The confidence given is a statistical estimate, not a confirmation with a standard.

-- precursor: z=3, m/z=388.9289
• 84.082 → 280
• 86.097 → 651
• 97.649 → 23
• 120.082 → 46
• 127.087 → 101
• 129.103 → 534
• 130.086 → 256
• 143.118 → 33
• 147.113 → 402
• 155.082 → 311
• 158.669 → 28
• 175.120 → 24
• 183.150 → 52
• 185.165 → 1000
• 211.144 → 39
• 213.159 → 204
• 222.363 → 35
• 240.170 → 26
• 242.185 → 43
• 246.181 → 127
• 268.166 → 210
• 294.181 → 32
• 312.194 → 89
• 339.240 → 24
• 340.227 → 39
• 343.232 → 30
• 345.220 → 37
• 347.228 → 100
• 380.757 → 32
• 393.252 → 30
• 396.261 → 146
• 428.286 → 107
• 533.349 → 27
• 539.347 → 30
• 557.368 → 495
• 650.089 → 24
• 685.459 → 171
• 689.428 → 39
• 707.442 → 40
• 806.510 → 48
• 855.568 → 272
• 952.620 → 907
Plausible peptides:
#1 VLPGLKPLTVK | 0.99
Modifications: none
Formula: C56H101N13O13
Calculated mass: 1163.7642 Da
Share of listed intensity explained: 93%
Backbone bonds with an ion: 8 of 10
Source protein: NmrA-like domain-containing protein (BJF96_g10301, A0AA44W7I1)
Location: 285-295
Precursor neutral mass: 1163.765 Da
Order taken from the database: G4-L5, P7-L8
Fragment matches:
84.082 Imm-K-NH3
86.097 Imm-L/I
127.087 int PG-CO
129.103 y1-H2O
130.086 y1-NH3
147.113 y1
155.082 int PG
183.150 int LP-CO
185.165 a2
211.144 int LP
213.159 b2
242.185 int LK
246.181 y2
268.166 int LPG
294.181 int PLT-H2O
312.194 int PLT
339.240 int LKP
343.232 y6++
347.228 y3
396.261 int PGLK
428.286 y8++
533.349 y10++
557.368 y5
685.459 y6
855.568 y8
952.620 y9

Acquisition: Organism(s): Verticillium dahliae JR2. Sample details: strain: JR2; material: mycelium; medium: potato dextrose medium; time: 72 h growth; extract: GFP-Trap affinity pull-down. Enzymatic digestion was performed using trypsin. The instrument used was Q Exactive HF. Processing: isotope clusters collapsed and converted to charge 1; other peaks left as measured.